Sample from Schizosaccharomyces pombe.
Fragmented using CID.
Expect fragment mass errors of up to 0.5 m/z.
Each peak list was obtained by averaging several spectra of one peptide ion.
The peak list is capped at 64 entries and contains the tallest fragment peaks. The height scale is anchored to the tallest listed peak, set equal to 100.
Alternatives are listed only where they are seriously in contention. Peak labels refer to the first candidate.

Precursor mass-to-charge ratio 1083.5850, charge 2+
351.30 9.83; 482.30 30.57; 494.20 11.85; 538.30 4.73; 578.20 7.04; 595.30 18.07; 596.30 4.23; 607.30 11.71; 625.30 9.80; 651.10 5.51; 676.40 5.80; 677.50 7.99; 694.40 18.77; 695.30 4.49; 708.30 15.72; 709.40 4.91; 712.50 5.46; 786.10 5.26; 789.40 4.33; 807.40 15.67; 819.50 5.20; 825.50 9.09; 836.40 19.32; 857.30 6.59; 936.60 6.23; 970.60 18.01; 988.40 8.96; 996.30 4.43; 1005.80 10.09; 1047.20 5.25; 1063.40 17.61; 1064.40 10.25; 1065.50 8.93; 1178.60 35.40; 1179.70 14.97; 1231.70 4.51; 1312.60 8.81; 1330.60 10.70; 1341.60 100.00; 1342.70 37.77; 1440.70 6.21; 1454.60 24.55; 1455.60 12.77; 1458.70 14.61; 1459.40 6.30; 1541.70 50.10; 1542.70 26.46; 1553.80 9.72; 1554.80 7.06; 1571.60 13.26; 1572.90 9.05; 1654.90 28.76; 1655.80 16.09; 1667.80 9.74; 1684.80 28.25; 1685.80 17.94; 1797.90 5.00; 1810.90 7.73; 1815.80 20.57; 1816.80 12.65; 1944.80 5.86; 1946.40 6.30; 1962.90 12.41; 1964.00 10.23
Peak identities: 351.30 y3 +FGK, 482.30 y4 +M, 595.30 y5 +L, 708.30 y6 +L, 836.40 y7 +Q, 1063.40 y9 +QV, 1178.60 y10 +D, 1341.60 y11 +Y, 1454.60 y12 +I, 1541.70 y13 +S, 1654.90 y14 +L, 1810.90 y16 +GV, 1005.80 y19++ +AGA, 625.30 b8, 712.50 b9 +S, 825.50 b10 +I, 988.40 b11 +Y, 1231.70 b13 +DQ, 1330.60 b14 +V, 1458.70 b15 +Q, 1571.60 b16 +L, 1684.80 b17 +L, 1815.80 b18 +M, 1962.90 b19 +F, 578.20 y5-NH3, 494.20 b7-H2O, 607.30 b8-H2O, 694.40 b9-H2O, 807.40 b10-H2O, 1312.60 b14-H2O, 1440.70 b15-H2O, 1553.80 b16-H2O, 1667.80 b17-NH3, 1797.90 b18-H2O, 1944.80 b19-H2O, 596.30 y5 isotope, 695.30 b9-H2O isotope, 709.40 y6 isotope, 1064.40 y9 isotope, 1179.70 y10 isotope, 1342.70 y11 isotope, 1455.60 y12 isotope, 1542.70 y13 isotope, 1655.80 y14 isotope, 1685.80 b17 isotope, 1816.80 b18 isotope, 1964.00 b19 isotope
Assignment: GVAGAGVLSIYDQVQLLMFGK
P(correct): 0.99
Modifications: none
Calculated monoisotopic mass: 2165.1555 Da
Intensity explained: 87%
Source protein: ADP,ATP carrier protein (anc1, Q09188)
Residues: 300-320
Protein's organism: Schizosaccharomyces pombe
Order not fixed by the main ion series: G1-V2, A3-A5, G6-V7, G20-K21